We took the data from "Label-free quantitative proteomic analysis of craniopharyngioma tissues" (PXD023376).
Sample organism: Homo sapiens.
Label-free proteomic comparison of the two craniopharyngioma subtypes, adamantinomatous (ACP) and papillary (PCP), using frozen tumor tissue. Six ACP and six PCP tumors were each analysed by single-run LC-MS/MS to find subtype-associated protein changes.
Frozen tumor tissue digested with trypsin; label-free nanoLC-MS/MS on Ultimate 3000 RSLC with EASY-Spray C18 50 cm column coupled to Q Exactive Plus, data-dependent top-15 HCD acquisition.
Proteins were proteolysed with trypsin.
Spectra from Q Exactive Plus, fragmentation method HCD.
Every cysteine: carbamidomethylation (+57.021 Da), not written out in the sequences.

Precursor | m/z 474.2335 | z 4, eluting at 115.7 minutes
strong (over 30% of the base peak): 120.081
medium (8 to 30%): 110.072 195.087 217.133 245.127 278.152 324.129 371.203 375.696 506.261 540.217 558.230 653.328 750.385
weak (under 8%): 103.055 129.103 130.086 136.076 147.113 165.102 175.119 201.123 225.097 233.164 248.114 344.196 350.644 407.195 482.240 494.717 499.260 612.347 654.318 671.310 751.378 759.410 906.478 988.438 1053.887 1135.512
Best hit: FCADHPFLFFIQHSK (confidence 0.90)
Modified residues: only the fixed ones; Theoretical neutral mass: 1892.9032 Da; Precursor mass error: +0.9 ppm; Explained intensity: 55%; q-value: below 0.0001; Protein match: Serpin B6 (SERPINB6, P35237); Species: Homo sapiens; Observed mass: 1892.905 Da; Order not fixed by the main ion series: F1-L8, H13-S14
Explained peaks: 120.081: imm. F; 110.072: imm. H; 217.133: internal PF-CO; 245.127: internal PF; 371.203: y3; 612.347: y5; 129.103: y1-H2O; 759.410: y6; 482.240: y4-NH3; 147.113: y1; 499.260: y4; 906.478: y7; 988.438: b8; 494.717: b8^2; 130.086: y1-NH3; 1135.512: b9; 225.097: internal HS
Apparently also in the isolation window: GHEFSIPFVEMK, charge 3, m/z 474.24; its peaks: 195.087: b2; 278.152: y2; 324.129: b3; 407.195: y3; 506.261: y4; 558.230: b5; 653.328: y5; 671.310: b6; 750.385: y6